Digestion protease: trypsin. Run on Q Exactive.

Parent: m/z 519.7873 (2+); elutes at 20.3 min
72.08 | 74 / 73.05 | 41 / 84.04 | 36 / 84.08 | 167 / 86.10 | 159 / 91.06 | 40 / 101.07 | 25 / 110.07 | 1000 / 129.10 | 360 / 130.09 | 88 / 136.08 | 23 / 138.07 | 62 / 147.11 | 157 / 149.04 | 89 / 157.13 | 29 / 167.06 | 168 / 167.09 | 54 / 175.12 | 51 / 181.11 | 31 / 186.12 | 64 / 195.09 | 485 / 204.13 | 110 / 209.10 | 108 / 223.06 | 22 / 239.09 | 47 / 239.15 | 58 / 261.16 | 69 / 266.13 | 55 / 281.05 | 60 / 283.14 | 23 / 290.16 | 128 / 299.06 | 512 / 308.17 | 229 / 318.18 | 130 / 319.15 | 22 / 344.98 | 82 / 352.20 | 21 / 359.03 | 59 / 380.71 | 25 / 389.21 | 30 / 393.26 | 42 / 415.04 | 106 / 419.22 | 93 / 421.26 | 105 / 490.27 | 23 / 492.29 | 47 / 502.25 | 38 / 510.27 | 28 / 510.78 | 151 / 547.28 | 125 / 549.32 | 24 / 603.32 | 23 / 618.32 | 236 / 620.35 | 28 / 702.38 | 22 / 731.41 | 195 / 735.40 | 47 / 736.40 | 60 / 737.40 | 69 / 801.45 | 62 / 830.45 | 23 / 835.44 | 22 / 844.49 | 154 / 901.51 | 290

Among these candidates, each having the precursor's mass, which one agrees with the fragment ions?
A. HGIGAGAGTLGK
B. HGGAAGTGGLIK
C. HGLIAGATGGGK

Answer: C (HGLIAGATGGGK).

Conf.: 0.99
Peak labels:
- 110.07: Imm-H
- 195.09: b2
- 129.10: y1-H2O
- 901.51: y11
- 618.32: y8
- 308.17: b3
- 731.41: y9
- 84.08: Imm-K-NH3
- 86.10: Imm-L/I
- 147.11: y1
- 844.49: y10
- 510.78: p-H2O++
- 318.18: y4
- 290.16: b3-H2O
- 547.28: y7
- 204.13: y2
- 421.26: b4
- 419.22: y5
- 130.09: y1-NH3
- 261.16: y3
- 186.12: y2-H2O
- 167.09: a2
- 492.29: b5
- 393.26: a4
- 620.35: b7
- 380.71: b9-H2O++
- 490.27: y6
- 835.44: b10
- 352.20: b8-H2O++